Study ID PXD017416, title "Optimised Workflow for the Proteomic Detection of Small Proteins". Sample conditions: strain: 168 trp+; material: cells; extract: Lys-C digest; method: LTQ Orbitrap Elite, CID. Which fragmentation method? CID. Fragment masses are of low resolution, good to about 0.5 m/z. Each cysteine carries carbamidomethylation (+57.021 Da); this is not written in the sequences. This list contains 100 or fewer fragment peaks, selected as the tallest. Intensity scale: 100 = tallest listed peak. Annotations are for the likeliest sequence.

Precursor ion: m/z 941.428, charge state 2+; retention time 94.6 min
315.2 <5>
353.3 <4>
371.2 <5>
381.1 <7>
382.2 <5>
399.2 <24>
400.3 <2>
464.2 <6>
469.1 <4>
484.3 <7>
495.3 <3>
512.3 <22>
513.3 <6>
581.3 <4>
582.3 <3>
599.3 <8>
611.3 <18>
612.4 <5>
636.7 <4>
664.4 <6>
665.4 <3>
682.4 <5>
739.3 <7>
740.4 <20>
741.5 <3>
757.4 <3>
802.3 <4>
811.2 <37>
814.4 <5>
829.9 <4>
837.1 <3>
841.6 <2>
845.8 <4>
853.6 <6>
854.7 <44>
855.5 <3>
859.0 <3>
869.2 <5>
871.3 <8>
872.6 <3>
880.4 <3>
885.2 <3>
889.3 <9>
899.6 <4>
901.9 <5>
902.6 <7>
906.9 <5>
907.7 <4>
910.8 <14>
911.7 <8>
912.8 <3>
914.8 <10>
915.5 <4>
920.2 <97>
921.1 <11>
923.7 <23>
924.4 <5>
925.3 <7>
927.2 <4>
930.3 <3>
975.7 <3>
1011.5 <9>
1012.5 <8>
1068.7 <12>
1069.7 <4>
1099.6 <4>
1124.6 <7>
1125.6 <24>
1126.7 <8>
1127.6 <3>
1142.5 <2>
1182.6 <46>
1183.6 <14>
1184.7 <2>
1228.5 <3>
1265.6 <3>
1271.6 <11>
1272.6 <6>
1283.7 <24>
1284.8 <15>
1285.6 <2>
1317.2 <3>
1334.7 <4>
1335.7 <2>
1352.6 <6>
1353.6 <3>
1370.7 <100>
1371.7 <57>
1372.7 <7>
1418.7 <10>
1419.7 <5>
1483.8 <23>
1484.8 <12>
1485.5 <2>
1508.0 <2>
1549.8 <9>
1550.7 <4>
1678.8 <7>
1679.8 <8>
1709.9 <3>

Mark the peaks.
* 464.2 = y4
* 611.3 = y5
* 740.4 = y6
* 1011.5 = y9
* 1068.7 = y10
* 1125.6 = y11
* 1182.6 = y12
* 1283.7 = y13
* 1370.7 = y14
* 1483.8 = y15
* 811.2 = y16²⁺
* 854.7 = y17²⁺
* 399.2 = b3
* 512.3 = b4
* 599.3 = b5
* 757.4 = b7
* 814.4 = b8
* 871.3 = b9
* 1142.5 = b12
* 1271.6 = b13
* 1418.7 = b14
* 1549.8 = b15
* 1678.8 = b16
* 315.2 = y3-H2O
* 1265.6 = y13-H2O
* 1352.6 = y14-H2O
* 381.1 = b3-H2O
* 581.3 = b5-H2O
* 682.4 = b6-H2O
* 739.3 = b7-H2O
* 924.4 = b10-H2O
* 1124.6 = b12-H2O
* 371.2 = a3
* 484.3 = a4
* 400.3 = b3 M+1
* 513.3 = b4 M+1
* 612.4 = y5 M+1
* 741.5 = y6 M+1
* 1012.5 = y9 M+1
* 1069.7 = y10 M+1
* 1126.7 = y11 M+1
* 1183.6 = y12 M+1
* 1272.6 = b13 M+1
* 1284.8 = y13 M+1
* 1371.7 = y14 M+1
* 1419.7 = b14 M+1
* 1484.8 = y15 M+1
* 1550.7 = b15 M+1
* 1679.8 = b16 M+1

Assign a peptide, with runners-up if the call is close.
{"(carb)-MSHISTGGGASLEFMEGK": "good, 90%"}

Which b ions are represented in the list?
b3, b4, b5, b7, b8, b9, b12, b13, b14, b15 and b16.

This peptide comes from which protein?
Phosphoglycerate kinase (pgk, P40924), residues 366 to 383.

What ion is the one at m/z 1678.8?
m/z 1678.8 represents b16, namely the first 16 residues (MSHISTGGGASLEFME), charge 1+.